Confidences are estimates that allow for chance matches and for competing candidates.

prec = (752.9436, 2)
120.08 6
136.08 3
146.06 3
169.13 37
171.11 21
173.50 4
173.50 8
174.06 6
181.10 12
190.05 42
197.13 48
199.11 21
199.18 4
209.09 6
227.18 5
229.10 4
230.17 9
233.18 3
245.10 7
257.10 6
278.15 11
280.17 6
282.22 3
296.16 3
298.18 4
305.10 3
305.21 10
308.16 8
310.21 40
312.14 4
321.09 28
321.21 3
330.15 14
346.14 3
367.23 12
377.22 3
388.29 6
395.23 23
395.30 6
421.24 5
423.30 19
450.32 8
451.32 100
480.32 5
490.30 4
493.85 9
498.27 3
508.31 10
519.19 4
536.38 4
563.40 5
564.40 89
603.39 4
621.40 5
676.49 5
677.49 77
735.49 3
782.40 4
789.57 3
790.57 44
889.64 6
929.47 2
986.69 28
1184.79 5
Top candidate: (ac)-M(ox)MPTPVILLK(tmtpro)
Confidence: 80%
Alternative assignments: (ac)-MM(ox)PTPVILLK(tmtpro) [20%]
The doubt is over which residue is modified.
Neutral mass: 1503.873 Da
Assignments under the best match: y1 at 451.32; y2 at 564.40; y3 at 677.49; y4 at 790.57; y5 at 889.64; y6 at 986.69; y6++ at 493.85; y8 at 1184.79; b1 at 190.05; b2 at 321.09; b4 at 519.19; b2-CH4SO at 257.10; internal-PV-CO at 169.13; internal-PT-CO at 171.11; internal-PT-H2O at 181.10; internal-PV at 197.13; internal-PT at 199.11; internal-IL-CO at 199.18; internal-IL at 227.18; internal-MP at 229.10; internal-PTP-H2O at 278.15; internal-TPV-H2O at 280.17; internal-PTP at 296.16; internal-TPV at 298.18; internal-PVI at 310.21; internal-MPT-H2O at 312.14; internal-MPT at 330.15; internal-PTPV at 395.23; internal-PVIL at 423.30; internal-PTPVI at 508.31; internal-PVILL at 536.38; internal-PTPVIL at 621.40; intact tag at 305.21

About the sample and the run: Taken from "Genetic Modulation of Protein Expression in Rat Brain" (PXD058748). The sample comes from Rattus norvegicus. Conditions of this sample: material: whole brain. Proteolysis: trypsin. Precursors were fragmented using HCD; instrument: Orbitrap Fusion.